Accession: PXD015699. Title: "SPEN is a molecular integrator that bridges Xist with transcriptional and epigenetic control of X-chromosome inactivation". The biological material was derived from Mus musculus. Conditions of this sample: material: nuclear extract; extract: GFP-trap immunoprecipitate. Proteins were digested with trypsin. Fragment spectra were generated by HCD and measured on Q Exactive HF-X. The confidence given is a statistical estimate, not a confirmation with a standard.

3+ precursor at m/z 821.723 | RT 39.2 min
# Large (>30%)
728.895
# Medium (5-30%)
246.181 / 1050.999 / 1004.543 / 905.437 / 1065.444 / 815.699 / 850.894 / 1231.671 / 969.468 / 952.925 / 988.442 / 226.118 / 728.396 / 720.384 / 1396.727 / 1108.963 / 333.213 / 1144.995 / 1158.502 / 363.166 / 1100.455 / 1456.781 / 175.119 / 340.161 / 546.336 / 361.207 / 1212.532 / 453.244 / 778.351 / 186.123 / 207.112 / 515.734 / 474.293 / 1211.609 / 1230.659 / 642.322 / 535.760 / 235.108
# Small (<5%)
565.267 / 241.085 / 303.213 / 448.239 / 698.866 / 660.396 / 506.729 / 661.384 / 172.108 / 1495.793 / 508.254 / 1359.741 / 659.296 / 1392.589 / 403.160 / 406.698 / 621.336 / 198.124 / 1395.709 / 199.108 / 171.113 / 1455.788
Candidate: YAQYQASSFQESLREENEKR (probable, 90%)
Chemical formula: C105H159N31O38
Monoisotopic mass: 2462.1462 Da
Matched intensity: 16%
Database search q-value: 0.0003
Species: Mus musculus
Order taken from the database: Y1-A2, A6-E18
Peaks accounted for: y17(2+) at 1051.00, y15(2+) at 905.44, y16(2+) at 969.47, b3 at 363.17, y1 at 175.12, a2 at 207.11, b2 at 235.11, y2 at 303.21